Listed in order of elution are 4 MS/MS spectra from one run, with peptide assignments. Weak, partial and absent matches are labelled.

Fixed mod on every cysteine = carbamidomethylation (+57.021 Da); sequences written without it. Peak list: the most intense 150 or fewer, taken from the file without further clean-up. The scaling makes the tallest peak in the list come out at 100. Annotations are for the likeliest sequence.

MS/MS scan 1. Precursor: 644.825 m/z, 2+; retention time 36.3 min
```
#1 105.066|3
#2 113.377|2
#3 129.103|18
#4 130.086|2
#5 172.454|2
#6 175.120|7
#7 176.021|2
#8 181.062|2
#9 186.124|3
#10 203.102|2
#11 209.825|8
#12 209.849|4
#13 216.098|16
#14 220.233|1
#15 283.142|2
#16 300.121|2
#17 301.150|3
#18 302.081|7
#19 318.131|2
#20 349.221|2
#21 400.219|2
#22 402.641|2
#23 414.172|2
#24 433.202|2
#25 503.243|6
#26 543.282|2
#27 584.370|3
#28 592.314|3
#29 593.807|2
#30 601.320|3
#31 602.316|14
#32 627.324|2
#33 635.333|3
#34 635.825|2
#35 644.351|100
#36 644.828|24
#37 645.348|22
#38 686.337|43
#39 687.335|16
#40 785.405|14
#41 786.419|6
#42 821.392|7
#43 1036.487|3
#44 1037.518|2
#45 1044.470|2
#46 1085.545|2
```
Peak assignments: y5 = 686.337 | y5 iso1 = 687.335 | y6 = 785.405 | b6 = 602.316 | y1 = 175.120 | b5 = 503.243 | int. GK = 186.124 | int. DGK = 301.150 | precursor-H2O++ = 635.333 | y9 = 1085.545 | precursor-NH3++ = 635.825 | b3 = 318.131 | y9++ = 543.282 | b3-H2O = 300.121 | b2 = 203.102 | int. DGKV = 400.219 | y10++ = 593.807
Top candidate: TTDGKVPNNWR isolated at M+1 (confidence 99%)

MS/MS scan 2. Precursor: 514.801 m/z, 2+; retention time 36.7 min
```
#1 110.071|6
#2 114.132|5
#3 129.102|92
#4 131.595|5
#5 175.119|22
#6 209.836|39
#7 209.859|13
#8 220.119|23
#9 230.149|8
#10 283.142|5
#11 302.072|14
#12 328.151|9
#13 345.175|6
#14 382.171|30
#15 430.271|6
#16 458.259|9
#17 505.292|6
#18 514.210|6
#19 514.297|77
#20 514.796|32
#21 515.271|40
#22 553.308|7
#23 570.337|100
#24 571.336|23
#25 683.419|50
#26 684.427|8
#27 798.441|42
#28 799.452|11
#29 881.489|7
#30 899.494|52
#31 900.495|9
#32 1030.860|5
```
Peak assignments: y5 = 570.337 | precursor++ = 514.297 | y8 = 899.494 | y6 = 683.419 | y7 = 798.441 | precursor++ iso1 = 514.796 | y5 iso1 = 571.336 | y1 = 175.119 | y7 iso1 = 799.452 | y8 iso1 = 900.495 | b3-NH3 = 328.151 | b4 = 458.259 | y6 iso1 = 684.427 | b2 = 230.149 | y5-NH3 = 553.308 | y8-H2O = 881.489 | precursor-H2O++ = 505.292 | b3 = 345.175 | int. PGQ = 283.142
Top candidate: KTDLPGQIR isolated at M+1 (confidence 99%)

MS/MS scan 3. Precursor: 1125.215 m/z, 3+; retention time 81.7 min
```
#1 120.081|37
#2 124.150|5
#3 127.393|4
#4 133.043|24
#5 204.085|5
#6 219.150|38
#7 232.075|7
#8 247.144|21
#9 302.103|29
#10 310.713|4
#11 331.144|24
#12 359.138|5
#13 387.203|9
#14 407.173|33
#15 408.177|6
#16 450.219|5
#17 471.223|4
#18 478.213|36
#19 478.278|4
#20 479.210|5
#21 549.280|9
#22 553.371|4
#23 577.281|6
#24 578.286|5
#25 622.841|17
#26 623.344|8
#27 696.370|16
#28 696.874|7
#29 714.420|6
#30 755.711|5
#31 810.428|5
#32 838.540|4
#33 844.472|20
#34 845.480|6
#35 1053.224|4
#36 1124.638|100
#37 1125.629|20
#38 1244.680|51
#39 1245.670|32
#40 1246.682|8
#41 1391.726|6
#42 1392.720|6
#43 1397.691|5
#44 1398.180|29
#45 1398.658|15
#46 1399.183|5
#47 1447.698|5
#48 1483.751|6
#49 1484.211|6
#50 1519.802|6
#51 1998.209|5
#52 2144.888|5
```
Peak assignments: y11 = 1244.680 | a2 = 219.150 | immonium F = 120.081 | b4 = 478.213 | b3 = 407.173 | y24++ iso1 = 1398.180 | int. VCA = 331.144 | immonium C(cam) = 133.043 | b2 = 247.144 | y7 = 844.472 | y11++ = 622.841 | y12++ = 696.370 | y11++ iso1 = 623.344 | y12++ iso1 = 696.874 | int. CA = 232.075 | b5 = 577.281 | y12 iso1 = 1392.720 | y12 = 1391.726 | y13 = 1519.802 | y7 iso1 = 845.480 | b3 iso1 = 408.177 | y24++ = 1397.691 | a4 = 450.219 | b5 iso1 = 578.286 | int. QVQD = 471.223
Top candidate: FVCAVGNENYQVQDQVQFPTTTPEETLKK isolated at M+3 (confidence 25%) or FVCAVGN[Deamidated]ENYQVQDQVQFPTTTPEETLKK isolated at M+2 (confidence 20%) or FVCAVGNEN[Deamidated]YQVQDQVQFPTTTPEETLKK isolated at M+2 (confidence 20%) or FVCAVGNENYQ[Deamidated]VQDQVQFPTTTPEETLKK isolated at M+2 (confidence 5%)
Deamidation and a 13C precursor both add about 1 Da.

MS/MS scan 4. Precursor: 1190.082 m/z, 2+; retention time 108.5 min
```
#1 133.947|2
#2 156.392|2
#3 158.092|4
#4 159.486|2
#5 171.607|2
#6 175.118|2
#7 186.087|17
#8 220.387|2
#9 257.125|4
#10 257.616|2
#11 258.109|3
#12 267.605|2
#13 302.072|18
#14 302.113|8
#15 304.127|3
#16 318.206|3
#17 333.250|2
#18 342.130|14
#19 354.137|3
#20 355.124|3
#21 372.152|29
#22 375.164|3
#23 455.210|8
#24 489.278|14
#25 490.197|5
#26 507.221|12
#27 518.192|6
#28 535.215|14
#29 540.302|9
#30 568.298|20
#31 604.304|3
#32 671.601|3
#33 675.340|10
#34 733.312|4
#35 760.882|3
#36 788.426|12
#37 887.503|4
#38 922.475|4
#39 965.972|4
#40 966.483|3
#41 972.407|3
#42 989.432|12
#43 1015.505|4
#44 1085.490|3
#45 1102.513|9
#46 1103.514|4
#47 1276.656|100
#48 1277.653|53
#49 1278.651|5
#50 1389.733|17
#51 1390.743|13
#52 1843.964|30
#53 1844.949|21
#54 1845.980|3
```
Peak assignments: y11 = 1276.656 | y11 iso1 = 1277.653 | y16 = 1843.964 | b4 = 372.152 | int. PEDLL = 568.298 | b2 = 186.087 | y12 = 1389.733 | b5 = 535.215 | int. PED = 342.130 | y4 = 489.278 | y12 iso1 = 1390.743 | a5 = 507.221 | b9 = 989.432 | y7 = 788.426 | y6 = 675.340 | b10 = 1102.513 | b5-NH3 = 518.192 | y11 iso2 = 1278.651 | b3 = 257.125 | y8 = 887.503 | y16++ = 922.475 | b10 iso1 = 1103.514 | a2 = 158.092 | y5 = 604.304 | int. AAD = 258.109 | b10-NH3 = 1085.490 | b9-NH3 = 972.407 | b4-NH3 = 355.124 | b4-H2O = 354.137 | y1 = 175.118
Top candidate: NAADYPEDLLPEYVIADSQVR isolated at M+1 (confidence 99%)

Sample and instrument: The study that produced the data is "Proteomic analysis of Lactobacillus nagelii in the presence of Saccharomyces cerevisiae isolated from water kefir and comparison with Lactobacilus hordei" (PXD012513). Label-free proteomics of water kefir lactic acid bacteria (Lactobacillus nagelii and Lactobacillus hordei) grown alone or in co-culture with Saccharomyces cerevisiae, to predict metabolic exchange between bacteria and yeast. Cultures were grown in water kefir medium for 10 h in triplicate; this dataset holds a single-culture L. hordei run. Conditions of this sample: organism: Liquorilactobacillus hordei; strain: TMW 1.1822; material: whole culture cells; treatment: none (single culture); time: 10 hour; medium: water kefir medium. Protease used: trypsin. These are HCD spectra acquired on Q Exactive HF.